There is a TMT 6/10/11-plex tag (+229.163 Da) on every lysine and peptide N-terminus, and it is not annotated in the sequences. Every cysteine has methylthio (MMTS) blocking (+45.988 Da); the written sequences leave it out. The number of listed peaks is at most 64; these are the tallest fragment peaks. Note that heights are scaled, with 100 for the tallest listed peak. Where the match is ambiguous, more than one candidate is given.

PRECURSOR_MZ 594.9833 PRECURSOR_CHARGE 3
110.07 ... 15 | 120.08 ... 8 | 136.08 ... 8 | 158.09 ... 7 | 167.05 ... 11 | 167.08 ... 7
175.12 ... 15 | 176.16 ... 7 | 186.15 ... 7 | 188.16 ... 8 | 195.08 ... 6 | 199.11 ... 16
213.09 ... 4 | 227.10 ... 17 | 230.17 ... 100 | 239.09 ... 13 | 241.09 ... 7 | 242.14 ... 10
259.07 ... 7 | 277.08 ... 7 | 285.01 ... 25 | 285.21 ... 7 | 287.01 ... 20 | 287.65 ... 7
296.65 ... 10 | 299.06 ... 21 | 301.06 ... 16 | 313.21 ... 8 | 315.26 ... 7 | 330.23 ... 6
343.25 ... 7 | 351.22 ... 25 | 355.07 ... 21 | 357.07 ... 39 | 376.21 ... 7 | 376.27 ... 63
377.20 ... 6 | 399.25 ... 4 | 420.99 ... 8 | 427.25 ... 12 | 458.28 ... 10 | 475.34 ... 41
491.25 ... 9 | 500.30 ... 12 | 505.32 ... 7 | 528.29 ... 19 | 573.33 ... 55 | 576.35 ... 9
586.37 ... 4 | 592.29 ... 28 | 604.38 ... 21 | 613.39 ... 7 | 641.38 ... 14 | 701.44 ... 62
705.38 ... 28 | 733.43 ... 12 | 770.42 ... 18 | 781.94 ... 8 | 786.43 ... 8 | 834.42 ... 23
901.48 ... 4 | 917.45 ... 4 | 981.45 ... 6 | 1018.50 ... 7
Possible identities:
#1 M[Oxidation]NTLEM[Oxidation]TPEVK (prob. 0.99)
Monoisotopic mass: 1781.9309 Da
Explained intensity: 48%
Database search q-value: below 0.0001
Measured neutral mass: 1781.928 Da
Order not fixed by the main ion series: none
Annotated peaks:
110.07 ... 15 "none" | 120.08 ... 8 "none" | 136.08 ... 8 "none" | 158.09 ... 7 "none" | 167.05 ... 11 "none" | 167.08 ... 7 "none"
175.12 ... 15 "none" | 176.16 ... 7 "none" | 186.15 ... 7 "none" | 188.16 ... 8 "none" | 195.08 ... 6 "none" | 199.11 ... 16 "none"
213.09 ... 4 "none" | 227.10 ... 17 "none" | 230.17 ... 100 "cleaved tag" | 239.09 ... 13 "none" | 241.09 ... 7 "none" | 242.14 ... 10 "none"
259.07 ... 7 "none" | 277.08 ... 7 "none" | 285.01 ... 25 "none" | 285.21 ... 7 "none" | 287.01 ... 20 "none" | 287.65 ... 7 "none"
296.65 ... 10 "none" | 299.06 ... 21 "none" | 301.06 ... 16 "none" | 313.21 ... 8 "none" | 315.26 ... 7 "none" | 330.23 ... 6 "none"
343.25 ... 7 "none" | 351.22 ... 25 "y4^2+" | 355.07 ... 21 "none" | 357.07 ... 39 "none" | 376.21 ... 7 "none" | 376.27 ... 63 "y1"
377.20 ... 6 "b1" | 399.25 ... 4 "none" | 420.99 ... 8 "none" | 427.25 ... 12 "b2-CH4SO" | 458.28 ... 10 "none" | 475.34 ... 41 "y2"
491.25 ... 9 "b2" | 500.30 ... 12 "none" | 505.32 ... 7 "none" | 528.29 ... 19 "b3-CH4SO" | 573.33 ... 55 "none" | 576.35 ... 9 "none"
586.37 ... 4 "y3-H2O" | 592.29 ... 28 "b3" | 604.38 ... 21 "y3" | 613.39 ... 7 "none" | 641.38 ... 14 "b4-CH4SO" | 701.44 ... 62 "y4"
705.38 ... 28 "b4" | 733.43 ... 12 "none" | 770.42 ... 18 "b5-CH4SO" | 781.94 ... 8 "none" | 786.43 ... 8 "none" | 834.42 ... 23 "b5"
901.48 ... 4 "none" | 917.45 ... 4 "b6-CH4SO" | 981.45 ... 6 "b6" | 1018.50 ... 7 "b7-CH4SO"

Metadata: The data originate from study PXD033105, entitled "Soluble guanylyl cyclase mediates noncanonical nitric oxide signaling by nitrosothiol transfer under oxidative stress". The study covers Mus musculus and Rattus norvegicus. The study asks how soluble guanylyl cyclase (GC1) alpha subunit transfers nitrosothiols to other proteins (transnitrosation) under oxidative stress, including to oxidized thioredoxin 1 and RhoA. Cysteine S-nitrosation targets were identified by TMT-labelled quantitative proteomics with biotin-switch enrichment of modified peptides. The proteins had been digested by trypsin. Spectra from Q Exactive HF.